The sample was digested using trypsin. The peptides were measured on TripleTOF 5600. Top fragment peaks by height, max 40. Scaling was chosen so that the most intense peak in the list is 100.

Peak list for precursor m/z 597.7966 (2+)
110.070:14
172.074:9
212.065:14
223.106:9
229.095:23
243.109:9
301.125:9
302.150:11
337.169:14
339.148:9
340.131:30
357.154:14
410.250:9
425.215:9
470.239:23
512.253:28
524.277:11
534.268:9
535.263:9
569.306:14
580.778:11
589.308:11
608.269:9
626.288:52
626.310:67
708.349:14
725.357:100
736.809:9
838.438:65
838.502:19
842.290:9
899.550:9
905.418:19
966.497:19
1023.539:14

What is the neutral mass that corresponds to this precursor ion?
That works out to 1193.579 Da: (m/z − 1.00728) × 2.

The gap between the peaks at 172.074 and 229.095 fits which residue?
Subtraction gives 57.021, which matches the residue mass of glycine (G) (57.021).

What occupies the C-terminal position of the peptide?
That is arginine (R).

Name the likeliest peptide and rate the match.
NGGQLVNSYSR (confidence 99%)

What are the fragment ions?
y3 425.215; y4 512.253; y5 626.288; y6 725.357; y7 838.438; y8 966.497; y9 1023.539; b2 172.074; b3 229.095; b4 357.154; b5 470.239; b6 569.306; y5-H2O 608.269; b3-NH3 212.065; b4-NH3 340.131; int GGQ 243.109